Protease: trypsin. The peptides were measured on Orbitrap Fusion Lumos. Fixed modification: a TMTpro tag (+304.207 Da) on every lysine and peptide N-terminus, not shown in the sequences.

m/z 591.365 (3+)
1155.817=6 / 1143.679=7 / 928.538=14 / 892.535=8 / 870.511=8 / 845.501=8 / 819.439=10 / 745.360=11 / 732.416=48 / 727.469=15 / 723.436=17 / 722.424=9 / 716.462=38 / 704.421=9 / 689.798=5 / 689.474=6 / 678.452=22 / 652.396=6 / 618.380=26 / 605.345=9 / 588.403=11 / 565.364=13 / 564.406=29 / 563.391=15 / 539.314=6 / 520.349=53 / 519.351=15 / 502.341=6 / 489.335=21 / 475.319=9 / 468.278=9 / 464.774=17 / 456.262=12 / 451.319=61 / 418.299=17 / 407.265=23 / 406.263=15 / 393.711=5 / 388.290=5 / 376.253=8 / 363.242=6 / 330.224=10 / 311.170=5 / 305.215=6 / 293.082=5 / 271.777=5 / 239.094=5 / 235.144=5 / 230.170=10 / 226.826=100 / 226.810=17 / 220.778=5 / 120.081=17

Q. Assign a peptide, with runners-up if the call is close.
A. {"LAENLTVYLK": 0.99}

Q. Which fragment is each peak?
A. cleaved tag at 305.215, b1+ at 418.299, y1+ at 451.319, b2+ at 489.335, y2+ at 564.406, b3+ at 618.380, a4+ at 704.421, y3+ at 727.469, b4+ at 732.416, b5+ at 845.501, b6-H2O+ at 928.538

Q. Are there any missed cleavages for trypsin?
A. The peptide contains none.

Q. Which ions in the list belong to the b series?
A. b1, b2, b3, b4 and b5.